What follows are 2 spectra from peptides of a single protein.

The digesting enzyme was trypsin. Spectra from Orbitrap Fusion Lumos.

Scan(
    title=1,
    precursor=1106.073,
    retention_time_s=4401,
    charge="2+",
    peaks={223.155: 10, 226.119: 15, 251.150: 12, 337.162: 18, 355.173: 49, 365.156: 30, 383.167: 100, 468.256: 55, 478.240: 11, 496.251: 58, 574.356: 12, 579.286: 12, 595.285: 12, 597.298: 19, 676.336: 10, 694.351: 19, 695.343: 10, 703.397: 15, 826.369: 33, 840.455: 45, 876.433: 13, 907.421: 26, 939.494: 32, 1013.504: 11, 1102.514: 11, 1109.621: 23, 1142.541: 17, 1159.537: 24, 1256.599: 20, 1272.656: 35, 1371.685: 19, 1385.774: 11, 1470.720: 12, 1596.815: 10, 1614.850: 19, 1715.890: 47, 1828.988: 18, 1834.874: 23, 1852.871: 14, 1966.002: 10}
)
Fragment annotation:
| m/z | ion |
|---|---|
| 574.36 | y5+ |
| 703.40 | y6+ +E |
| 840.46 | y7+ +H |
| 1109.62 | y10+ +GIV |
| 1385.77 | y12+ +IY |
| 1614.85 | y15+ +GGD |
| 1715.89 | y16+ +T |
| 1828.99 | y17+ +I |
| 383.17 | b4+ |
| 496.25 | b5+ +I |
| 597.30 | b6+ +T |
| 826.37 | b9+ +GGD |
| 1102.51 | b11+ +IY |
| 1159.54 | b12+ +G |
| 1371.69 | b14+ +IV |
| 1852.87 | b18+ |
| 365.16 | b4-H2O+ |
| 478.24 | b5-H2O+ |
| 579.29 | b6-H2O+ |
| 1834.87 | b18-H2O+ |
| 355.17 | a4+ |
| 468.26 | a5+ |
| 223.16 | HI-CO internal |
| 251.15 | HI internal |
Best hit: TGSHITGGDIYGIVHENTLVK 99%

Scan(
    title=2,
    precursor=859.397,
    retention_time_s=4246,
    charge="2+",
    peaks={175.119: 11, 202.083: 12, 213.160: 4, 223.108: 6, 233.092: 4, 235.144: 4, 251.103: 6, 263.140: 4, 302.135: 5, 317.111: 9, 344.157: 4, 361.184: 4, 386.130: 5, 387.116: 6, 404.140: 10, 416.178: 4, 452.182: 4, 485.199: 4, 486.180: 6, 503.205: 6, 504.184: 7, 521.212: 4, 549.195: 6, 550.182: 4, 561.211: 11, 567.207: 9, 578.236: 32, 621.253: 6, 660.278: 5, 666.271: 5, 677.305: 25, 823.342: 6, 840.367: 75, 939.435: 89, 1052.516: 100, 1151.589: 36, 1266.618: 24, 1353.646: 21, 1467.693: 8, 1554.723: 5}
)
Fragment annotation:
| m/z | ion |
|---|---|
| 175.12 | y1+ +R |
| 361.18 | y3+ +GE |
| 521.21 | y4+ +C(+57.02) |
| 578.24 | y5+ +G |
| 677.31 | y6+ +V |
| 840.37 | y7+ +Y |
| 939.44 | y8+ +V |
| 1052.52 | y9+ +I |
| 1151.59 | y10+ +V |
| 1266.62 | y11+ +D |
| 1353.65 | y12+ +S |
| 1467.69 | y13+ +N |
| 1554.72 | y14+ +S |
| 251.10 | b2+ +YS |
| 452.18 | b4+ +NS |
| 567.21 | b5+ +D |
| 666.27 | b6+ +V |
| 344.16 | y3-NH3+ |
| 503.21 | y4-H2O+ |
| 504.18 | y4-NH3+ |
| 561.21 | y5-NH3+ |
| 660.28 | y6-NH3+ |
| 823.34 | y7-NH3+ |
| 233.09 | b2-H2O+ |
| 549.20 | b5-H2O+ |
| 550.18 | b5-NH3+ |
| 223.11 | a2+ |
| 202.08 | SN internal |
| 213.16 | VI internal |
| 235.14 | VY-CO internal |
| 263.14 | VY internal |
| 302.14 | SDV internal |
| 317.11 | NSD internal |
| 404.14 | SNSD internal |
| 416.18 | NSDV internal |
Best hit: YSNSDVIVYVGC(+57.02)GER 99%

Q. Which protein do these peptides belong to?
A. H(+)-transporting two-sector ATPase (g.32260, A0A1B6FJR4, Cuerna arida).

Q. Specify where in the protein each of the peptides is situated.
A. TGSHITGGDIYGIVHENTLVK (139-159), YSNSDVIVYVGCGER (262-276).

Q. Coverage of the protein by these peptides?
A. They cover 9% of the protein, 36 of its 388 residues.